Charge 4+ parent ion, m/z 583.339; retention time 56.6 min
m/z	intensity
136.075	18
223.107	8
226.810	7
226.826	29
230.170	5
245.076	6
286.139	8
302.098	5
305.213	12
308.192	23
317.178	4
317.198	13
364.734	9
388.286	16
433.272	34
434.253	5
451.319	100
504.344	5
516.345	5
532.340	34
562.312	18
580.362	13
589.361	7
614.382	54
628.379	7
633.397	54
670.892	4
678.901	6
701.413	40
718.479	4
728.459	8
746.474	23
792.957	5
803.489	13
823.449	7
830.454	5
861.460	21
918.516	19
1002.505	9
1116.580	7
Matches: {"(+304.21)-EQALDITK(+304.21)NEEK(+304.21)": "weak, 50%", "(+304.21)-EQALDLTK(+304.21)NEEK(+304.21)": "weak, 50%"}
Mass alone cannot separate the I and L versions.
Precursor neutral mass: 2329.327 Da
Peak assignments, taking the likeliest candidate: 451.319 -> y_1+, 580.362 -> y_2+, 823.449 -> y_4+, 628.379 -> y_5++, 678.901 -> y_6++, 792.957 -> y_8++, 434.253 -> b_1+, 562.312 -> b_2+, 861.460 -> b_5+, 305.213 -> cleaved tag

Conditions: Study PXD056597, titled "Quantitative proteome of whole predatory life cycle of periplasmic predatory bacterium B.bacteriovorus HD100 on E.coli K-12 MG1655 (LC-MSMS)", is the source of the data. This one is from Bdellovibrio bacteriovorus HD100. The sample: strain: HD100 and K-12 MG1655; material: cell pellet; genotype: wild type; medium: Ca/HEPES buffer. The proteins were cleaved with trypsin. Instrument | Orbitrap Fusion Lumos.